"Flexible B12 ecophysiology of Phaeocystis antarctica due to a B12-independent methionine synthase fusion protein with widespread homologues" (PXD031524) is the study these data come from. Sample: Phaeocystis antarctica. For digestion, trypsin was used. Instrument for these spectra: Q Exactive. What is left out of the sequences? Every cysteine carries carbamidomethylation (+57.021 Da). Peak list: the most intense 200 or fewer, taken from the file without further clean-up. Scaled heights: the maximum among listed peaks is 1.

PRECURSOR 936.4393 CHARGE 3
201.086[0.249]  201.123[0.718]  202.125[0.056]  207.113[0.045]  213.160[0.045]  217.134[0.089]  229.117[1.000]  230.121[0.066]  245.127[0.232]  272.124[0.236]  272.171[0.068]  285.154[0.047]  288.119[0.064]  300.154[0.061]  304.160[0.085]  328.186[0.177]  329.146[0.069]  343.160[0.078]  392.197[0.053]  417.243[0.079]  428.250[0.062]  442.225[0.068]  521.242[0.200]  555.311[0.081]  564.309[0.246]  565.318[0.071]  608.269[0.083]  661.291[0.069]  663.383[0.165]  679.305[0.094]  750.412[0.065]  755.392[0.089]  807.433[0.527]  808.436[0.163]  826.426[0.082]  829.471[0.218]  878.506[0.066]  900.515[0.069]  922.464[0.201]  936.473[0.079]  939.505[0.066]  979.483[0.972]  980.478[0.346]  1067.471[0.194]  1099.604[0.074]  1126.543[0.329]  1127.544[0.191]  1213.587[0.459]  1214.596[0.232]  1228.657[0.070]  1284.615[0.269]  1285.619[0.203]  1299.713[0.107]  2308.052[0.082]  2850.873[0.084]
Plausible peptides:
* DLVPFFESATSEAEASFGDGSVFIER	secure
Mods: none; Molecular formula: C126H183N29O44; Share of listed intensity explained: 80%; Organism: Phaeocystis antarctica; Neutral mass: 2806.296 Da; Residues the ladder does not order: D1-L2, P4-E14, E25-R26
Peak annotations: int(EA) at 201.086, a2 at 201.123, a2 isotope at 202.125, int(LV) at 213.160, int(PF-28) at 217.134, b2 at 229.117, b2 isotope at 230.121, int(PF) at 245.127, int(AEA) at 272.124, int(ESA) at 288.119, y2 at 304.160, b3 at 328.186, int(PFF) at 392.197, y3 at 417.243, int(PFFE) at 521.242, y4 at 564.309, y4 isotope at 565.318, int(PFFES) at 608.269, y5 at 663.383, int(PFFESA) at 679.305, y6 at 750.412, y7 at 807.433, y7 isotope at 808.436, y8 at 922.464, y9 at 979.483, y9 isotope at 980.478, y10 at 1126.543, y10 isotope at 1127.544, y11 at 1213.587, y11 isotope at 1214.596, y12 at 1284.615, y12 isotope at 1285.619